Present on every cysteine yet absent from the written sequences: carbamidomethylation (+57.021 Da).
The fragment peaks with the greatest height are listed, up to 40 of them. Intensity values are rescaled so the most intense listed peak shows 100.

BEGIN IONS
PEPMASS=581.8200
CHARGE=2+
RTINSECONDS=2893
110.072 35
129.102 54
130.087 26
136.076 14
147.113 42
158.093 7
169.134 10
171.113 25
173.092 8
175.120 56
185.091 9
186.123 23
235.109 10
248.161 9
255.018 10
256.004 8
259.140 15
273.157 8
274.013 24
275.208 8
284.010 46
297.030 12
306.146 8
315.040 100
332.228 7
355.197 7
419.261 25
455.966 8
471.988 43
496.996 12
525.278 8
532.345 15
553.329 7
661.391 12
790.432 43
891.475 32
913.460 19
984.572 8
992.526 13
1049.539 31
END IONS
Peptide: LGTTEEISGKK (confidence 99%)
Molecular formula: C49H87N13O19 | Monoisotopic mass: 1161.6241 Da | Error: +1.1 ppm | Cleavages seen: 10 of 10 | Protein match: Rap guanine nucleotide exchange factor 6 (RAPGEF6, Q8TEU7) | Measured neutral mass: 1161.625 Da | Residues the ladder does not order: none
Fragment assignments: 147.113 (y1 +K); 275.208 (y2 +K); 332.228 (y3 +G); 419.261 (y4 +S); 532.345 (y5 +I); 661.391 (y6 +E); 790.432 (y7 +E); 891.475 (y8 +T); 992.526 (y9 +T); 1049.539 (y10 +G); 525.278 (y10^2); 171.113 (b2 +LG); 129.102 (y1-18); 130.087 (y1-17); 355.197 (b4-18); 273.157 (internal SGK)

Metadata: Biological source: Homo sapiens. Sample conditions: strain: HEK293T; material: cells; method: Q Exactive, data-dependent MS/MS. Precursor fragmentation: HCD.